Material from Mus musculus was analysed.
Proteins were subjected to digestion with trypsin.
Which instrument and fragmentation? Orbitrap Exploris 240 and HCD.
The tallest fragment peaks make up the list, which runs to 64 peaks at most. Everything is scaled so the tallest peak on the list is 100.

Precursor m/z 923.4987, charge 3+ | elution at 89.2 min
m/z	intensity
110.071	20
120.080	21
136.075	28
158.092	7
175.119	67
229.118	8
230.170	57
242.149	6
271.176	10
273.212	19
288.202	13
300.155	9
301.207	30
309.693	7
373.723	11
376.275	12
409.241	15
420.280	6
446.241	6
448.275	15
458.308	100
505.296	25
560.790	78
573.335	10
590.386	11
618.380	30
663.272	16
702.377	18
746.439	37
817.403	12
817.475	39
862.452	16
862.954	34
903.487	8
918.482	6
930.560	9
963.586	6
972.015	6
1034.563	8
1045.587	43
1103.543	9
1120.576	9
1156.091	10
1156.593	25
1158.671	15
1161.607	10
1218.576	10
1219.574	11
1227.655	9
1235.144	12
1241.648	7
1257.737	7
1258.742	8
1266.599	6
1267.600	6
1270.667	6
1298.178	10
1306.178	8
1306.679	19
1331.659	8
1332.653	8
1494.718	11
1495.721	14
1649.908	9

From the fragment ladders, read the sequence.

The neutral mass of the precursor (m/z 923.4987, 3+) is 2767.474 Da.

Start at 19.018 (water plus a proton) and follow the y series from the C-terminus:
y1 175.119: +156.101 = R
y2 288.202: +113.083 = L/I
y4 458.308: +170.106 = tentatively A + V, or G + L/I, order unknown
y5 573.335: +115.027 = D
y6 702.377: +129.042 = E
y7 817.403: +115.026 = D
y9 1120.576: +303.173 = tentatively F + R, order unknown
From the last y ion to the intact peptide (MH+): 1647.91 = a gap, left open

The b ions, taken from the N-terminus, build up from a proton (1.007):
b1 301.207: +300.200 = A with the terminal +229.16
b2 448.275: +147.068 = F
b3 505.296: +57.021 = G
b4 618.380: +113.084 = L/I
b5 746.439: +128.059 = Q
b6 817.475: +71.036 = A
b7 930.560: +113.085 = L/I
b8 1045.587: +115.027 = D
b9 1158.671: +113.084 = L/I
b10 1257.737: +99.066 = V

Joining the ladders at b 1257.737 and y 1120.576: 391.18 = a gap, left open

From these steps alone: [TMT6plex]-AFGLQALDLV(391.18 Da)(303.173 Da)DED(170.106 Da)LR. Any L could be I.

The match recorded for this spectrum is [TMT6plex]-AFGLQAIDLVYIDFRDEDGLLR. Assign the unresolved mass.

391.18 Da is YID, whose residues add up to 391.174.
303.173 Da is FR, whose residues add up to 303.170.
170.106 Da is GL, whose residues add up to 170.106.
Whole peptide: calculated 2767.475 Da, measured 2767.474.

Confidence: 99%
Peak annotations:
120.080	immonium F
136.075	immonium Y
158.092	y1-NH3
175.119	y1
229.118	int ID
230.170	whole tag
242.149	int LQ
271.176	y2-NH3
273.212	a1
288.202	y2
300.155	int AID
301.207	b1
420.280	a2
446.241	int FGLQ
448.275	b2
458.308	y4
505.296	b3
560.790	y9++
573.335	y5
590.386	a4
618.380	b4
702.377	y6
746.439	b5
817.403	y7
817.475	b6
862.452	y14++
862.954	y14++ iso1
930.560	b7
1045.587	b8
1103.543	y9-NH3
1120.576	y9
1156.091	b18++
1156.593	b18++ iso1
1158.671	b9
1218.576	y10-NH3
1219.574	y10-NH3 iso1
1257.737	b10
1258.742	b10 iso1
1331.659	y11-NH3
1332.653	y11-NH3 iso1
1494.718	y12-NH3
1495.721	y12-NH3 iso1